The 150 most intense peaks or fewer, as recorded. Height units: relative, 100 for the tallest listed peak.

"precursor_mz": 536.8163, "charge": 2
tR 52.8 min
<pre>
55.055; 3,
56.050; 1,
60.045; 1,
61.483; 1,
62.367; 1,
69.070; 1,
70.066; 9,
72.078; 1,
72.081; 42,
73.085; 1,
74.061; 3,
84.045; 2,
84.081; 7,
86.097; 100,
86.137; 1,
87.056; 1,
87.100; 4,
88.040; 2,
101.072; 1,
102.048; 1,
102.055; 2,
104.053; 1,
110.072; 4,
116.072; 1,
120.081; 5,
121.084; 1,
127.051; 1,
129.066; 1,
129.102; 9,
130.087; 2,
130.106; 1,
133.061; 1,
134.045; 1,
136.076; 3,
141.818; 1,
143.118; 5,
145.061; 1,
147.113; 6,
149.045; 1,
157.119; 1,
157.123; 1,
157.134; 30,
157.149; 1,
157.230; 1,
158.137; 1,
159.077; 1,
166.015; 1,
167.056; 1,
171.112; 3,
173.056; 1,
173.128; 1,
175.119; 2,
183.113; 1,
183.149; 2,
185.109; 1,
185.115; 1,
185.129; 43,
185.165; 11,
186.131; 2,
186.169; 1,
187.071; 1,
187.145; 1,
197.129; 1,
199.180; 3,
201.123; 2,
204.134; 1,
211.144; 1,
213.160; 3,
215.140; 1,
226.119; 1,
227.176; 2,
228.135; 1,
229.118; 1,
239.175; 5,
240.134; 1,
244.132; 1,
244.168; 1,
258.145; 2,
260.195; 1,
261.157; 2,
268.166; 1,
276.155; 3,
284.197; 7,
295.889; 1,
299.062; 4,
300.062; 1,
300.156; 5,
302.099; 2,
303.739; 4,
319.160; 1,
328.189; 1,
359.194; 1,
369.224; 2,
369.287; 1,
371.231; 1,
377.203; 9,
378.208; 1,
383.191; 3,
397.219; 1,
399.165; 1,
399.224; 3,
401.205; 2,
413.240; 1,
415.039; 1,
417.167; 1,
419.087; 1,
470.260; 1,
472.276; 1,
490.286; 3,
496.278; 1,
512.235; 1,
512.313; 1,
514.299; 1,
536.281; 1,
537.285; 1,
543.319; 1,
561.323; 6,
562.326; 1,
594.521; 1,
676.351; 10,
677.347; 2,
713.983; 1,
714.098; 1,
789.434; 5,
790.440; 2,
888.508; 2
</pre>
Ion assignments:
147.113,y1
276.155,y2
377.203,y3
490.286,y4
561.323,y5
676.351,y6
789.434,y7
888.508,y8
185.129,b2
284.197,b3
512.313,b5
129.102,y1-H2O
130.087,y1-NH3
258.145,y2-H2O
359.194,y3-H2O
472.276,y4-H2O
543.319,y5-H2O
157.134,a2
143.118,AV-CO internal
159.077,DA-CO internal
171.112,AV internal
185.165,VI-CO internal
187.071,DA internal
187.145,LT-CO internal
197.129,LT-H2O internal
201.123,ID-CO internal
213.160,VI internal
215.140,LT internal
229.118,ID internal
300.156,IDA internal
328.189,VID internal
399.224,AVID internal
401.205,DALT internal
413.240,IDAL internal
72.081,V immonium
74.061,T immonium
84.045,E-H2O immonium
84.081,K-NH3 immonium
86.097,L/I immonium
88.040,D immonium
102.055,E immonium
73.085,V immonium isotope
87.100,L/I immonium isotope
130.106,y1-H2O isotope
158.137,a2 isotope
186.131,b2 isotope
186.169,VI-CO internal isotope
378.208,y3 isotope
562.326,y5 isotope
790.440,y7 isotope
Possible identities:
#1 LAVIDALTEK (confident)
PTMs: none
Elemental formula: C48H85N11O16
Precursor error: +0.4 ppm
Bond coverage: 8 of 9
Order taken from the database: L1-A2

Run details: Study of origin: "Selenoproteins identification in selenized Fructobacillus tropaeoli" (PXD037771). The sample was obtained from Fructobacillus tropaeoli. Sample conditions: strain: CRL 2034; material: cell-free extract; medium: MRSf; time: 24 h growth; extract: size-exclusion chromatography selenium peak fraction, trypsin digest. Protease: trypsin. The mass spectrometer used was Q Exactive HF, with HCD as the fragmentation method.